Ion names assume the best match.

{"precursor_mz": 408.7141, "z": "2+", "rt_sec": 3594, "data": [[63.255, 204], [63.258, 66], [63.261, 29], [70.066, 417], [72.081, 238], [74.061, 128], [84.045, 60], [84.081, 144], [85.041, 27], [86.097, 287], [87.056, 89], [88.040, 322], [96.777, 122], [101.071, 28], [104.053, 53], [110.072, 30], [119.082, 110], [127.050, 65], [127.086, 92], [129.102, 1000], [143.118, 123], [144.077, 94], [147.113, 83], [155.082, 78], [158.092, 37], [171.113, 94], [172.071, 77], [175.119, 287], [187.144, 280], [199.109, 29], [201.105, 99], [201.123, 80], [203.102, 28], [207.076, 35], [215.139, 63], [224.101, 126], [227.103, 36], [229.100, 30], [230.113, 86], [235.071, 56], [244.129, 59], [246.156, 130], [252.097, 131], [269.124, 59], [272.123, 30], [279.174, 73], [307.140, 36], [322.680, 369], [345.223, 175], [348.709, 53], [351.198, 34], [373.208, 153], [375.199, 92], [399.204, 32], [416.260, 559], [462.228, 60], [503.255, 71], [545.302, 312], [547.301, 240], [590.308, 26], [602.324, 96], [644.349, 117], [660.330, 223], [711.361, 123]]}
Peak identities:
* 175.119 = y(1)
* 246.156 = y(2)
* 375.199 = y(3)
* 545.302 = y(5)
* 660.330 = y(6)
* 272.123 = b(2)
* 158.092 = y(1)-NH3
* 129.102 = a(1)
* 244.129 = a(2)
* 72.081 = imm(V)
* 84.045 = imm(E-H2O)
* 86.097 = imm(L/I)
* 88.040 = imm(D)
Sequence: [Carbamidomethyl]-VDGLEAR 60%
Measured neutral mass: 815.414 Da

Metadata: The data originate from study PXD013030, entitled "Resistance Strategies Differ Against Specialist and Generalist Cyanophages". Recorded for this sample: organism: Synechococcus; treatment: cyanophage infection. The proteins had been digested by trypsin. Run on Q Exactive, fragmented with HCD.